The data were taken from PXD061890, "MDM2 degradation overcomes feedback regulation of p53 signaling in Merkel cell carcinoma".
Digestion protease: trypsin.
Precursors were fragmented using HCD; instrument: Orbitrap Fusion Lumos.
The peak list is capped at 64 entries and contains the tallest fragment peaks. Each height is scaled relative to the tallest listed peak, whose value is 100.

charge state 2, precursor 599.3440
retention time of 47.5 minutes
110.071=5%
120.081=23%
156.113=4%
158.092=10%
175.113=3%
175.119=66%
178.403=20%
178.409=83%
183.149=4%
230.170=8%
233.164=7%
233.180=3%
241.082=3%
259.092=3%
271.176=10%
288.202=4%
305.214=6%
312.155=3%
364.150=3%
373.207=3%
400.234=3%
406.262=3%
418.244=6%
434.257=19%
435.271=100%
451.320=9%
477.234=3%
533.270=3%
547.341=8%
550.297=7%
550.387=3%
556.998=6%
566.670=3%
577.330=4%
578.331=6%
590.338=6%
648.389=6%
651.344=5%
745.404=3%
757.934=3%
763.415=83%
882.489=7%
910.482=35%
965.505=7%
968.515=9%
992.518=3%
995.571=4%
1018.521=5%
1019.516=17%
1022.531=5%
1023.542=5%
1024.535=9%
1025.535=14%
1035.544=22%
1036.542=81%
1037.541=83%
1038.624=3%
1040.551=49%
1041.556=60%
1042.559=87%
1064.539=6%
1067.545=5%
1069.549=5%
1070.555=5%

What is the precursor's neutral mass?
The expression (m/z − 1.00728) × 2 evaluates to 1196.673 Da.

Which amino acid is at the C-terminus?
Arginine, i.e. R.

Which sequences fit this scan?
(+304.21)-ELTDFLR
Est. probability: 98%

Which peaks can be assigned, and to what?
120.081 imm F, 158.092 y1-NH3, 175.119 y1, 271.176 y2-NH3, 288.202 y2, 305.214 whole tag, 364.150 internal-TDF, 406.262 a1, 418.244 y3-NH3, 434.257 b1, 435.271 y3, 477.234 internal-LTDF, 533.270 y4-NH3, 547.341 b2, 550.297 y4, 590.338 precursor-H2O++, 648.389 b3, 651.344 y5, 745.404 b4-H2O, 763.415 b4, 882.489 a5, 910.482 b5